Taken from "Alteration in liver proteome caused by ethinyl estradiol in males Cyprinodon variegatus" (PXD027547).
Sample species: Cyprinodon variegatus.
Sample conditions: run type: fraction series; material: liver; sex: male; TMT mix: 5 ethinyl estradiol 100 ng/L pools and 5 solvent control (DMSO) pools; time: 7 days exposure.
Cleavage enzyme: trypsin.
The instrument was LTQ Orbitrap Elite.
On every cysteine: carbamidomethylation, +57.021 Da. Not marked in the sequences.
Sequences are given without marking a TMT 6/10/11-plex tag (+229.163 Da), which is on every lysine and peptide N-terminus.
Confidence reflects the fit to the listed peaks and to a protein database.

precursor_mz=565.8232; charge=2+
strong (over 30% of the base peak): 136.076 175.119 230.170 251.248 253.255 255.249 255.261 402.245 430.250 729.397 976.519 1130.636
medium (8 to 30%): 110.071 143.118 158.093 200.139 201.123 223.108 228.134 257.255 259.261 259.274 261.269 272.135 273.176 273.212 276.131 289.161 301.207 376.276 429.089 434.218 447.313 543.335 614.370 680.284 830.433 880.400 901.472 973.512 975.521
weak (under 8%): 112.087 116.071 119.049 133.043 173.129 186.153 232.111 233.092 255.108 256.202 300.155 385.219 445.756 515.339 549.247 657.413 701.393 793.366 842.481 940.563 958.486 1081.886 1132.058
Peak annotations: y1 +R at 175.119, y2 +N at 289.161, y3 +L at 402.245, y6 +IAD at 701.393, y7 +E at 830.433, b1 +A at 301.207, b2 +E at 430.250, b3 +I at 543.335, b4 +A at 614.370, b5 +D at 729.397, b6 +L at 842.481, y1-NH3 at 158.093, y2-NH3 at 272.135, y3-NH3 at 385.219, a1 at 273.212, a3 at 515.339, prec at 1130.636, int IAD at 300.155, Imm-R-NH3 at 112.087, tag ion at 230.170
Plausible peptides:
  AEIADLNR [99%]
Mods: only the fixed ones
Molecular formula: C45[13C]4H84N13[15N]O16
Calculated monoisotopic mass: 1129.6294 Da
Share of listed intensity explained: 35%
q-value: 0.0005
Protein match: Keratin 4 (A0A3Q2EHD2)
Taxon: Cyprinodon variegatus
Observed mass: 1129.632 Da